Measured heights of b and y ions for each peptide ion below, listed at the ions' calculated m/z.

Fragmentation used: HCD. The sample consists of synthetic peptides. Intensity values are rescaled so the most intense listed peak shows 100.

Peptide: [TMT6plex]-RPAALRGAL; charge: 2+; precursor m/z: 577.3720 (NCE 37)
- mz=132.102 int=6 "y1"
- mz=203.139 int=2 "y2"
- mz=313.203 int=1 "b4^2"
- mz=369.745 int=2 "b5^2"
- mz=384.740 int=1 "y8^2"
- mz=386.271 int=56 "b1"
- mz=416.262 int=3 "y4"
- mz=447.795 int=26 "b6^2"
- mz=476.306 int=6 "b7^2"
- mz=511.825 int=12 "b8^2"
- mz=529.346 int=2 "y5"
- mz=554.361 int=3 "b3"
- mz=600.383 int=2 "y6"
- mz=625.398 int=2 "b4"
- mz=671.420 int=2 "y7"
- mz=738.482 int=3 "b5"
- mz=768.473 int=100 "y8"

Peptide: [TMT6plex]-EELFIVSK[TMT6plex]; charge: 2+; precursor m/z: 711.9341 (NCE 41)
- mz=359.213 int=43 "b1"
- mz=376.276 int=28 "y1"
- mz=463.308 int=48 "y2"
- mz=488.255 int=100 "b2"
- mz=562.376 int=36 "y3"
- mz=601.339 int=78 "b3"
- mz=675.460 int=20 "y4"
- mz=748.408 int=93 "b4"
- mz=822.529 int=16 "y5"
- mz=861.492 int=37 "b5"
- mz=935.613 int=6 "y6"
- mz=960.560 int=13 "b6"
- mz=1047.592 int=3 "b7"
- mz=1064.655 int=4 "y7"

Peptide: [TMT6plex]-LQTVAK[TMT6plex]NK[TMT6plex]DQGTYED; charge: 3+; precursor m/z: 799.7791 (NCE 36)
- mz=263.087 int=9 "y2"
- mz=343.254 int=100 "b1"
- mz=471.313 int=64 "b2"
- mz=550.366 int=36 "b6^2"
- mz=572.361 int=50 "b3"
- mz=607.387 int=14 "b7^2"
- mz=671.429 int=50 "b4"
- mz=712.278 int=23 "y6"
- mz=742.466 int=32 "b5"
- mz=786.016 int=14 "b8^2"
- mz=828.436 int=18 "y10^2"
- mz=843.529 int=91 "b9^2"
- mz=863.954 int=27 "y11^2"
- mz=907.559 int=14 "b10^2"
- mz=913.488 int=23 "y12^2"
- mz=964.012 int=27 "y13^2"
- mz=986.593 int=18 "b12^2"
- mz=1028.042 int=32 "y14^2"
- mz=1184.563 int=9 "y8"
- mz=1298.606 int=18 "y9"

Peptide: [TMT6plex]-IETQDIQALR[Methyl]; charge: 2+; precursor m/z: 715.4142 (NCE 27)
- mz=189.135 int=55 "y1"
- mz=343.254 int=29 "b1"
- mz=472.297 int=31 "b2"
- mz=573.345 int=12 "b3"
- mz=614.398 int=95 "y5"
- mz=729.425 int=11 "y6"
- mz=816.430 int=100 "b5"
- mz=929.514 int=17 "b6"
- mz=958.532 int=27 "y8"
- mz=1057.573 int=11 "b7"
- mz=1087.574 int=39 "y9"
- mz=1128.610 int=24 "b8"
- mz=1241.694 int=34 "b9"

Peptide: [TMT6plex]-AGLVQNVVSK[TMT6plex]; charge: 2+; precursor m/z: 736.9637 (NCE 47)
- mz=301.207 int=41 "b1"
- mz=358.229 int=100 "b2"
- mz=376.276 int=19 "y1"
- mz=463.308 int=31 "y2"
- mz=471.313 int=91 "b3"
- mz=562.376 int=15 "y3"
- mz=570.381 int=35 "b4"
- mz=661.445 int=4 "y4"
- mz=698.440 int=22 "b5"
- mz=775.488 int=3 "y5"
- mz=812.483 int=24 "b6"
- mz=903.546 int=2 "y6"
- mz=911.551 int=3 "b7"

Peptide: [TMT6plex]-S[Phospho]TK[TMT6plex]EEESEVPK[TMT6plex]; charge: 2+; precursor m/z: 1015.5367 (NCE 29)
- mz=376.276 int=10 "y1"
- mz=397.169 int=4 "b1"
- mz=473.328 int=100 "y2"
- mz=572.397 int=13 "y3"
- mz=779.376 int=4 "b9^2"
- mz=788.472 int=9 "y5"
- mz=817.456 int=21 "y10^2"
- mz=917.514 int=29 "y6"
- mz=1046.557 int=6 "y7"
- mz=1175.599 int=4 "y8"
- mz=1242.602 int=3 "b6"
- mz=1557.745 int=11 "b9"

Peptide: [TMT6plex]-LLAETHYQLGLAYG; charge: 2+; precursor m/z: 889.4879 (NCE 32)
- mz=239.103 int=3 "y2"
- mz=310.140 int=2 "y3"
- mz=343.254 int=6 "b1"
- mz=456.338 int=3 "b2"
- mz=527.375 int=3 "b3"
- mz=529.298 int=35 "b7^2"
- mz=593.329 int=88 "y6"
- mz=649.869 int=35 "b9^2"
- mz=656.418 int=11 "b4"
- mz=678.380 int=100 "b10^2"
- mz=734.922 int=33 "b11^2"
- mz=757.466 int=18 "b5"
- mz=770.440 int=28 "b12^2"
- mz=851.972 int=4 "b13^2"
- mz=894.525 int=15 "b6"
- mz=1057.588 int=8 "b7"
- mz=1185.646 int=5 "b8"
- mz=1298.731 int=2 "b9"

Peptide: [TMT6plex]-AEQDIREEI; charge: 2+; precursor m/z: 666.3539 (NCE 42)
- mz=132.102 int=6 "y1"
- mz=301.207 int=17 "b1"
- mz=390.187 int=1 "y3"
- mz=430.250 int=23 "b2"
- mz=471.764 int=7 "b6^2"
- mz=536.285 int=2 "b7^2"
- mz=546.288 int=53 "y4"
- mz=558.308 int=15 "b3"
- mz=600.807 int=3 "b8^2"
- mz=659.372 int=74 "y5"
- mz=673.335 int=100 "b4"
- mz=774.399 int=2 "y6"
- mz=786.419 int=8 "b5"
- mz=902.458 int=4 "y7"
- mz=1031.500 int=3 "y8"

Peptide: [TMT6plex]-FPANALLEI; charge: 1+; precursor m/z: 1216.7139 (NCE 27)
- mz=377.239 int=65 "b1"
- mz=474.291 int=7 "b2"
- mz=545.328 int=22 "b3"
- mz=659.371 int=33 "b4"
- mz=730.409 int=56 "b5"
- mz=840.483 int=57 "y8"
- mz=843.493 int=100 "b6"
- mz=956.577 int=99 "b7"
- mz=1085.619 int=94 "b8"

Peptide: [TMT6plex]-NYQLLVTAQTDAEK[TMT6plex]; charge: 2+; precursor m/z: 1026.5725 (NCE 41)
- mz=344.213 int=67 "b1"
- mz=376.276 int=50 "y1"
- mz=505.318 int=15 "y2"
- mz=507.276 int=46 "b2"
- mz=576.355 int=47 "y3"
- mz=635.335 int=100 "b3"
- mz=691.382 int=8 "y4"
- mz=748.419 int=60 "b4"
- mz=792.430 int=11 "y5"
- mz=861.503 int=35 "b5"
- mz=920.489 int=4 "y6"
- mz=960.572 int=12 "b6"
- mz=991.526 int=5 "y7"
- mz=1061.619 int=3 "b7"
- mz=1092.573 int=8 "y8"
- mz=1191.642 int=4 "y9"
- mz=1304.726 int=2 "y10"

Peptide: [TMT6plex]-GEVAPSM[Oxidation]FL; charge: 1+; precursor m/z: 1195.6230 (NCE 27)
- mz=287.192 int=1 "b1"
- mz=416.234 int=11 "b2"
- mz=426.206 int=1 "y3"
- mz=515.303 int=30 "b3"
- mz=586.340 int=100 "b4"
- mz=610.291 int=18 "y5"
- mz=681.328 int=8 "y6"
- mz=683.393 int=4 "b5"
- mz=770.425 int=7 "b6"
- mz=780.396 int=1 "y7"
- mz=917.460 int=10 "b7"
- mz=1064.528 int=11 "b8"

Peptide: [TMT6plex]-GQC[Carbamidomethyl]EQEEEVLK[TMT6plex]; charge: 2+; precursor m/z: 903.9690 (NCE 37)
- mz=287.192 int=29 "b1"
- mz=376.276 int=100 "y1"
- mz=415.250 int=38 "b2"
- mz=489.360 int=60 "y2"
- mz=575.281 int=24 "b3"
- mz=588.428 int=32 "y3"
- mz=704.323 int=41 "b4"
- mz=717.471 int=22 "y4"
- mz=832.382 int=30 "b5"
- mz=846.513 int=18 "y5"
- mz=961.425 int=32 "b6"
- mz=975.556 int=11 "y6"
- mz=1090.467 int=32 "b7"
- mz=1103.615 int=8 "y7"
- mz=1219.510 int=56 "b8"
- mz=1232.657 int=5 "y8"
- mz=1318.578 int=28 "b9"
- mz=1392.688 int=6 "y9"
- mz=1431.662 int=14 "b10"
- mz=1520.746 int=1 "y10"